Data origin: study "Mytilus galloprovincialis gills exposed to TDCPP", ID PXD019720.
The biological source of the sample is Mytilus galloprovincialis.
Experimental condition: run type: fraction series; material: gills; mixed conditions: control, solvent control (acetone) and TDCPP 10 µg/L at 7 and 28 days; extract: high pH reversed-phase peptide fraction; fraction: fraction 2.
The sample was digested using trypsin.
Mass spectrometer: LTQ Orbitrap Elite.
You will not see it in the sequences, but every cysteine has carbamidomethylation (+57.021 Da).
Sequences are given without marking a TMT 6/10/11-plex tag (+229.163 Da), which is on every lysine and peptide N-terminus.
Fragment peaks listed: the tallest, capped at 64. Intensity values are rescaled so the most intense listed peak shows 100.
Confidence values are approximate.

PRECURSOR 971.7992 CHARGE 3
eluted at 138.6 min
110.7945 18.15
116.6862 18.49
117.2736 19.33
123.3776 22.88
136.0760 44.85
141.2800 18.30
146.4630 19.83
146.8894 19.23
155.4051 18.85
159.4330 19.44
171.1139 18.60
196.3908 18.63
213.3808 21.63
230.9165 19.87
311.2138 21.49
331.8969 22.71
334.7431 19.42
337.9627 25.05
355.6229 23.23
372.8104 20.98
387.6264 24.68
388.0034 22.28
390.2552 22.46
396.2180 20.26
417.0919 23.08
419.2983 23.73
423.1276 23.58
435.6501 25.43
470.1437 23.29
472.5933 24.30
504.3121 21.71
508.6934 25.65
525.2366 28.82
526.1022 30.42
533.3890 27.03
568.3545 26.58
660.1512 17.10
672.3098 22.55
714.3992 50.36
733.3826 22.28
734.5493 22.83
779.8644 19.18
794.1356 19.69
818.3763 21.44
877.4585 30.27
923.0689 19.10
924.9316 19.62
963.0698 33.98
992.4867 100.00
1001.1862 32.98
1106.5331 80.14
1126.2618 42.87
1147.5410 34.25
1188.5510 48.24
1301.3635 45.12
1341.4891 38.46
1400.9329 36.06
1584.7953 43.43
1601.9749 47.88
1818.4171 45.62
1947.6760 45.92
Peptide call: LQQDYDNQLTNYEQLNADQQSR (0.90)
Formula: C119[13C]4H190N35[15N]O46
Explained intensity: 21%
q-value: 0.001
Taxon: Mytilus galloprovincialis
Neutral mass: 2912.376 Da
Order not shown by the fragments: L1-D4, Q8-Y12, E13-L15, N16-R22
Labelled peaks:
110.7945 18.15 <?>
116.6862 18.49 <?>
117.2736 19.33 <?>
123.3776 22.88 <?>
136.0760 44.85 <imm(Y)>
141.2800 18.30 <?>
146.4630 19.83 <?>
146.8894 19.23 <?>
155.4051 18.85 <?>
159.4330 19.44 <?>
171.1139 18.60 <?>
196.3908 18.63 <?>
213.3808 21.63 <?>
230.9165 19.87 <?>
311.2138 21.49 <?>
331.8969 22.71 <?>
334.7431 19.42 <?>
337.9627 25.05 <?>
355.6229 23.23 <?>
372.8104 20.98 <?>
387.6264 24.68 <?>
388.0034 22.28 <?>
390.2552 22.46 <?>
396.2180 20.26 <?>
417.0919 23.08 <?>
419.2983 23.73 <?>
423.1276 23.58 <?>
435.6501 25.43 <?>
470.1437 23.29 <?>
472.5933 24.30 <?>
504.3121 21.71 <?>
508.6934 25.65 <?>
525.2366 28.82 <?>
526.1022 30.42 <?>
533.3890 27.03 <?>
568.3545 26.58 <?>
660.1512 17.10 <?>
672.3098 22.55 <?>
714.3992 50.36 <b4+>
733.3826 22.28 <?>
734.5493 22.83 <?>
779.8644 19.18 <?>
794.1356 19.69 <?>
818.3763 21.44 <y7+>
877.4585 30.27 <b5+>
923.0689 19.10 <?>
924.9316 19.62 <?>
963.0698 33.98 <?>
992.4867 100.00 <b6+>
1001.1862 32.98 <?>
1106.5331 80.14 <b7+>
1126.2618 42.87 <?>
1147.5410 34.25 <?>
1188.5510 48.24 <y10+>
1301.3635 45.12 <?>
1341.4891 38.46 <?>
1400.9329 36.06 <?>
1584.7953 43.43 <?>
1601.9749 47.88 <?>
1818.4171 45.62 <?>
1947.6760 45.92 <?>